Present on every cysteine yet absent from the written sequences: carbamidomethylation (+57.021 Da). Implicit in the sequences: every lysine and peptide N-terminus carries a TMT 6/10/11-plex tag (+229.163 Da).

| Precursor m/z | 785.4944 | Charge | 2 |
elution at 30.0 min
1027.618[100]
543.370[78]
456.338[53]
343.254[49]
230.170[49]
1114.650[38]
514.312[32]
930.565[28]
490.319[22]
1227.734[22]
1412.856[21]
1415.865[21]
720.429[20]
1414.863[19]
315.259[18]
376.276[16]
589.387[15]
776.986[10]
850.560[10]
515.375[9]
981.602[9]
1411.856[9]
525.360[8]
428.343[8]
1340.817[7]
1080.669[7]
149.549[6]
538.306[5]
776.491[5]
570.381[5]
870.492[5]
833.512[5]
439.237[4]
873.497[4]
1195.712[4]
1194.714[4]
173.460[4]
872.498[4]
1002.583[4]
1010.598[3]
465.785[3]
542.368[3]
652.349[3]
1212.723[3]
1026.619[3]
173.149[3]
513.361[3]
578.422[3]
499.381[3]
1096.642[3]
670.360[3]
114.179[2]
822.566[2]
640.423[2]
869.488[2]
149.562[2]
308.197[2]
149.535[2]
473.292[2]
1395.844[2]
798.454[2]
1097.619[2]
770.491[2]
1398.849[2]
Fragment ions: 376.28 is y1, 490.32 is y2, 589.39 is y3, 720.43 is y4, 833.51 is y5, 930.57 is y6, 465.79 is y6++, 1027.62 is y7, 514.31 is y7++, 1114.65 is y8, 1227.73 is y9, 343.25 is b1, 456.34 is b2, 543.37 is b3, 640.42 is b4, 850.56 is b6, 981.60 is b7, 1080.67 is b8, 1194.71 is b9, 473.29 is y2-NH3, 1010.60 is y7-NH3, 1096.64 is y8-H2O, 1097.62 is y8-NH3, 525.36 is b3-H2O, 315.26 is a1, 428.34 is a2, 515.38 is a3, 822.57 is a6, 776.49 is parent-H2O++, 776.99 is parent-NH3++, 308.20 is internal-PPI, 439.24 is internal-PPIM, 538.31 is internal-PPIMV, 652.35 is internal-PPIMVN, 230.17 is tag ion, 1195.71 is b9 iso1
Best match: LLSPPIMVNK
Confidence: high
Could also be: none
Modifications: only the fixed ones; Precursor error: +0.8 ppm; Cleavages seen: 9 of 9; Protein match: IQ domain-containing protein N (IQCN, Q9H0B3); Location: 181-190; Organism: Homo sapiens; Residues whose order the peaks leave open: none

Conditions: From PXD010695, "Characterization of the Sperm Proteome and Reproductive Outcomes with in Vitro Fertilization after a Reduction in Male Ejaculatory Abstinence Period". Material from Homo sapiens was analysed. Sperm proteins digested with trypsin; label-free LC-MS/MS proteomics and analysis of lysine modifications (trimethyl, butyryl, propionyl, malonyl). Experimental condition: material: sperm from semen; clinical group: normal. The protease here was trypsin. These are HCD spectra acquired on Orbitrap Fusion.